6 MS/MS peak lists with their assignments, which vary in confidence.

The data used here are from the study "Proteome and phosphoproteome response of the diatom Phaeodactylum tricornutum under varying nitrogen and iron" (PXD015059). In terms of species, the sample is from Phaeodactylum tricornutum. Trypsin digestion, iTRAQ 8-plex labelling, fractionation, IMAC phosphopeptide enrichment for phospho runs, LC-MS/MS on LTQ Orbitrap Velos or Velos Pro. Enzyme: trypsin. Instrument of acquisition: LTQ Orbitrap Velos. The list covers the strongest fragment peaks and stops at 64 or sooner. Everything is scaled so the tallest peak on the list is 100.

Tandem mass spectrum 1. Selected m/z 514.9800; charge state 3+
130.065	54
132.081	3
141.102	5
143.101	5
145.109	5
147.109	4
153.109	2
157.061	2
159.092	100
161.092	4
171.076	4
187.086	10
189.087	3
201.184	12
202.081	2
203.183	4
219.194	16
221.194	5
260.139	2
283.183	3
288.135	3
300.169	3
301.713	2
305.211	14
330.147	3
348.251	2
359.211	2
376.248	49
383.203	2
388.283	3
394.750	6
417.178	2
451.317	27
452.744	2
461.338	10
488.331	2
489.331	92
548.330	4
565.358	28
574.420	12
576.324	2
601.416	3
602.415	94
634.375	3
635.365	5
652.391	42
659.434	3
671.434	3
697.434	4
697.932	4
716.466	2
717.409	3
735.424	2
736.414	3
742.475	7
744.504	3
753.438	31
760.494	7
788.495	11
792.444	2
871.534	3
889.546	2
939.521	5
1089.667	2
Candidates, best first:
#1 (+304.21)-ALLWTSNK(+304.21) at M+2 | 0.99
Modifications: an iTRAQ 8-plex tag on the N-terminus and an iTRAQ 8-plex tag on K8
Cleavages seen: 7 of 7
Observed mass: 1541.918 Da (M+2 peak)
Ions assigned: imm W (159.092); internal-TS-CO (161.092); internal-TS-H2O (171.076); internal-TS (189.087); internal-SN (202.081); internal-WT-CO (260.139); y2 2+ (283.183); internal-WT (288.135); internal-LW (300.169); tag ion (305.211); a1 (348.251); b1 (376.248); y1 (451.317); a2 (461.338); b2 (489.331); y2-NH3 (548.330); y2 (565.358); a3 (574.420); b3 (602.415); y3-H2O (634.375); y3-NH3 (635.365); y3 (652.391); y4-H2O (735.424); y4-NH3 (736.414); y4 (753.438); a4 (760.494); b4 (788.495); b5-H2O (871.534); b5 (889.546); y5 (939.521)

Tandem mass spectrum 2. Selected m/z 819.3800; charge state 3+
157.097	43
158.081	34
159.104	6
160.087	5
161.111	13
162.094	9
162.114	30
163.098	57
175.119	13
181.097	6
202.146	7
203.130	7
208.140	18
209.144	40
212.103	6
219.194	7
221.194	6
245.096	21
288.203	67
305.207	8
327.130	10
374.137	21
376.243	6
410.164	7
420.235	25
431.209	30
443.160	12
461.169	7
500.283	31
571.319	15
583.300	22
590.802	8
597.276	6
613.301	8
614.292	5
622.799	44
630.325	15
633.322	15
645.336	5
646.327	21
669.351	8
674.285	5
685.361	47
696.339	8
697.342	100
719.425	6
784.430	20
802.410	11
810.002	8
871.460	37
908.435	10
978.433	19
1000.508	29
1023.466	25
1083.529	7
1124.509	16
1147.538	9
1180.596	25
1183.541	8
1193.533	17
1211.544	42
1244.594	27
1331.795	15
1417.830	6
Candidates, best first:
#1 (+304.21)-DYNPNDTSPM(+15.99)ESVNAPDIR at M+1 | 0.98
Modifications: an iTRAQ 8-plex tag on the N-terminus and oxidation on M10
Cleavages seen: 16 of 18
Observed mass: 2455.118 Da (M+1 peak)
Ions assigned: y1 (175.119); internal-NP (212.103); internal-PM(+15.99) (245.096); y2 (288.203); internal-PND (327.130); internal-PM(+15.99)E (374.137); b1 (420.235); internal-SPM(+15.99)E (461.169); y4 (500.283); y5 (571.319); b2 (583.300); y11-CH4SO 2+ (590.802); y11-NH3 2+ (614.292); y11 2+ (622.799); a3 (669.351); y6 (685.361); b3 (697.342); y7 (784.430); y8 (871.460); b5 (908.435); y9 (1000.508); b6 (1023.466); b7 (1124.509); y10 (1147.538); y11-CH4SO (1180.596); b8-H2O (1193.533); b8 (1211.544); y11 (1244.594)

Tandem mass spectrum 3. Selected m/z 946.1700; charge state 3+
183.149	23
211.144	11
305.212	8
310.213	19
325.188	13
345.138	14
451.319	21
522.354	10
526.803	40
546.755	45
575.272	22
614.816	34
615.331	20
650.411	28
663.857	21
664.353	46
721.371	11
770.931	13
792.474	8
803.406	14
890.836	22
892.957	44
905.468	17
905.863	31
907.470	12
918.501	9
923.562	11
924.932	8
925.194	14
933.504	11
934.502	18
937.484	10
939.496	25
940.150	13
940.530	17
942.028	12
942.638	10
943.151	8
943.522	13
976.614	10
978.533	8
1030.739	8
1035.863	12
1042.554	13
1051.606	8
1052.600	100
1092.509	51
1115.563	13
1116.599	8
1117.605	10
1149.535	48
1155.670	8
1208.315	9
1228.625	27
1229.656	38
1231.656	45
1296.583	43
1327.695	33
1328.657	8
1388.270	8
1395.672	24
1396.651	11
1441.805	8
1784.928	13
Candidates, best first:
#1 (+304.21)-YFQ(+0.98)GGWALVSEQLPYAAGAAK(+304.21) | 0.80
Observed mass: 2835.488 Da
Ions assigned: tag ion (305.212); internal-SEQ (345.138); y1 (451.319); y2 (522.354); y8 2+ (526.803); y4 (650.411); y8 (1052.600); b8 (1228.625); b9 (1327.695)

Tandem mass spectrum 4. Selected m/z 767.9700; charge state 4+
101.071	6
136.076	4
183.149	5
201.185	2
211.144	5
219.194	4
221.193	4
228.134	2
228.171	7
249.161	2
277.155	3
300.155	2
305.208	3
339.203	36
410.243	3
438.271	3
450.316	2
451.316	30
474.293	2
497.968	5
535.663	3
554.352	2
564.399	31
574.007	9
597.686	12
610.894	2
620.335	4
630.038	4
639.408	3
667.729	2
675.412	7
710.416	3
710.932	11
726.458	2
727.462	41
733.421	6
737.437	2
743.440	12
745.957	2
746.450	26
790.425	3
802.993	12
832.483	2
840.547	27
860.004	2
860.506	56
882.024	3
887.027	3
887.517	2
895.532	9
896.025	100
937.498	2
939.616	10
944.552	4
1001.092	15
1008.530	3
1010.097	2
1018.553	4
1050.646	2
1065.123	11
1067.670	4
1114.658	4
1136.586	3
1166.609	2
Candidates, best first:
#1 (+304.21)-K(+304.21)LQELEAALDAPLQVLYLK(+304.21) at M+1 | 0.99
Modifications: an iTRAQ 8-plex tag on the N-terminus, an iTRAQ 8-plex tag on K1 and an iTRAQ 8-plex tag on K19
Cleavages seen: 15 of 18
Observed mass: 3067.851 Da (M+1 peak)
Ions assigned: imm Q (101.071); imm Y (136.076); internal-PL-CO (183.149); internal-PL (211.144); internal-QV (228.134); internal-LY-CO (249.161); internal-LY (277.155); internal-ALD (300.155); internal-PLQ (339.203); internal-PLQV (438.271); y1 (451.316); b4 2+ (554.352); y2 (564.399); b5 2+ (610.894); y8 2+ (639.408); b6 2+ (675.412); b7 2+ (710.932); y3 (727.462); b8 2+ (746.450); b9 2+ (802.993); y4 (840.547); b10 2+ (860.506); b11-H2O 2+ (887.027); b11-NH3 2+ (887.517); b11 2+ (896.025); y5 (939.616); b12 2+ (944.552); b13 2+ (1001.092); y6-NH3 (1050.646); b14 2+ (1065.123); y6 (1067.670); b15 2+ (1114.658)

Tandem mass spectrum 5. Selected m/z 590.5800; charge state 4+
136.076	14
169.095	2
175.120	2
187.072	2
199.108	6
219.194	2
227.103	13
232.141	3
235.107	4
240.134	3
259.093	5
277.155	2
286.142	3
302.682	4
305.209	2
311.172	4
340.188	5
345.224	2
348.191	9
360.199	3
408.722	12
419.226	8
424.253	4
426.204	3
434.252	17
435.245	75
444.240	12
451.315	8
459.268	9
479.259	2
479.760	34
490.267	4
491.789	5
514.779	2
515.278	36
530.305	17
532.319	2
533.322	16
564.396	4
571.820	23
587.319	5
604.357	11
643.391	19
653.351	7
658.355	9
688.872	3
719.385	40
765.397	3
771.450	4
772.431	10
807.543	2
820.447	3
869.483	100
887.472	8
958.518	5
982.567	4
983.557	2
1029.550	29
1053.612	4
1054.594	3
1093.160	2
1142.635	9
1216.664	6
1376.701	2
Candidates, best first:
#1 (+304.21)-EVADPAAAIYAIPELANLGR at M+1 | 0.99
Modifications: an iTRAQ 8-plex tag on the N-terminus
Cleavages seen: 18 of 19
Observed mass: 2358.291 Da (M+1 peak)
Ions assigned: imm Y (136.076); internal-PA (169.095); y1 (175.120); internal-AD (187.072); internal-PE-CO (199.108); internal-PE (227.103); y2 (232.141); internal-YA (235.107); internal-PAA (240.134); internal-IY (277.155); internal-VAD (286.142); internal-PAAA (311.172); internal-IPE (340.188); y3 (345.224); internal-AIY (348.191); internal-AAIY (419.226); internal-PAAAI (424.253); b1 (434.252); y8 2+ (435.245); y4 (459.268); y9 2+ (491.789); y5 (530.305); b2 (533.322); internal-PAAAIY (587.319); b3 (604.357); y6 (643.391); b4 (719.385); y7 (772.431); y16 2+ (820.447); y8 (869.483); b6 (887.472); b7 (958.518); y9 (982.567); b8 (1029.550); y10 (1053.612); b9 (1142.635); y11 (1216.664)

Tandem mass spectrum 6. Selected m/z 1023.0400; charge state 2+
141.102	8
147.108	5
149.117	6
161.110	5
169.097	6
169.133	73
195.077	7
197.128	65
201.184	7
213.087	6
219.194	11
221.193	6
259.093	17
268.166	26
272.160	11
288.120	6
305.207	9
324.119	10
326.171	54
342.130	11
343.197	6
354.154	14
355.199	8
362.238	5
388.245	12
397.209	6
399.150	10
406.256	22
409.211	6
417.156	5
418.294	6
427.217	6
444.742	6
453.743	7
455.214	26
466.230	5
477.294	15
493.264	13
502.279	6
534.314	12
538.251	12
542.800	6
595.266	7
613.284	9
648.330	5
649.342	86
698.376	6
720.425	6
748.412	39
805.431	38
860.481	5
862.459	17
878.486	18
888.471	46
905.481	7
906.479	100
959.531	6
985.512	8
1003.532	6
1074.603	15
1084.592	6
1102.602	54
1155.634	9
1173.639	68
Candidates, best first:
#1 (+304.21)-TAGDVGTPVAPVEETGLAG | 0.99
Modifications: an iTRAQ 8-plex tag on the N-terminus
Mass error: +1.1 ppm
Cleavages seen: 10 of 18
Observed mass: 2044.065 Da
Termini: one end was not made by the enzyme
Ions assigned: internal-AP-CO (141.102); internal-AP (169.097); internal-PV-CO (169.133); internal-PV (197.128); internal-EE (259.093); internal-PVA (268.166); internal-TGL (272.160); internal-ETG (288.120); internal-PVE (326.171); internal-TGLA (343.197); internal-APVE (397.209); b1 (406.256); internal-EETG (417.156); internal-PVEE (455.214); b2 (477.294); b3 (534.314); internal-PVEETG (613.284); b4 (649.342); b5 (748.412); b6 (805.431); a7 (878.486); b7-H2O (888.471); b7 (906.479); b8-H2O (985.512); b8 (1003.532); a9 (1074.603); b9-H2O (1084.592); b9 (1102.602); b10-H2O (1155.634); b10 (1173.639)